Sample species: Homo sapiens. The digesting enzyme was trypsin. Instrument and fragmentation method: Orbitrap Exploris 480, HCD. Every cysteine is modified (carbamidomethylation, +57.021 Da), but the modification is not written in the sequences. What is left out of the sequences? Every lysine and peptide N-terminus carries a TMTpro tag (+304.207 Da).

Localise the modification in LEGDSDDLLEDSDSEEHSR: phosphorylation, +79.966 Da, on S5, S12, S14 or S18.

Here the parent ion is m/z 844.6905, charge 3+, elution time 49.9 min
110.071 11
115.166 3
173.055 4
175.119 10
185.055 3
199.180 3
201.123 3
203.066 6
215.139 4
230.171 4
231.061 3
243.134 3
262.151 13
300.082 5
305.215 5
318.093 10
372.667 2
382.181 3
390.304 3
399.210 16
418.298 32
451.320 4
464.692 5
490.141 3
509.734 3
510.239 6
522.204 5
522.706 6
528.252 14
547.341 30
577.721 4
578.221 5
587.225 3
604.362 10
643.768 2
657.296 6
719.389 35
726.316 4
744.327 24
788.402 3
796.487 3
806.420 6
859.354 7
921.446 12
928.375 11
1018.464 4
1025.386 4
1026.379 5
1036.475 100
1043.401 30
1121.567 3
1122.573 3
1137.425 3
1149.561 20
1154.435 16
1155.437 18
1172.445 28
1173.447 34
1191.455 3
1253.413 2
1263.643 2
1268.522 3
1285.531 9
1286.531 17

Evidence: y6++ at 372.667, y6 at 744.327 and y7 at 859.354. Fits S12. Does not fit S14. ion(s): y3 at 399.210, y4 at 528.252 and y6 at 744.327 | fits: S12 | does not fit: S18. Evidence: b6 at 921.446, b7 at 1036.475 and b8 at 1149.561. Fits S12. Does not fit S5. S12 is the modified position, so the peptide reads LEGDSDDLLEDS(+79.97)DSEEHSR.

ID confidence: high, 99%
Fragment ions:
- 110.071: imm(H)
- 173.055: internal GD
- 175.119: y1
- 185.055: internal DS-H2O
- 203.066: internal DS
- 215.139: internal LE-CO
- 231.061: internal DD
- 243.134: internal LE
- 262.151: y2
- 300.082: internal DSD-H2O
- 305.215: intact tag
- 318.093: internal DSD
- 372.667: y6++
- 382.181: y3-NH3
- 390.304: a1
- 399.210: y3
- 418.298: b1
- 464.692: y8-H3PO4++
- 510.239: y4-H2O
- 522.204: y9-H3PO4++
- 528.252: y4
- 547.341: b2
- 604.362: b3
- 657.296: y5
- 719.389: b4
- 726.316: y6-H2O
- 744.327: y6
- 806.420: b5
- 859.354: y7
- 921.446: b6
- 928.375: y8-H3PO4
- 1018.464: b7-H2O
- 1036.475: b7
- 1043.401: y9-H3PO4
- 1121.567: a8
- 1122.573: a8 M+1
- 1149.561: b8
- 1172.445: y10-H3PO4
- 1173.447: y10-H3PO4 M+1
- 1285.531: y11-H3PO4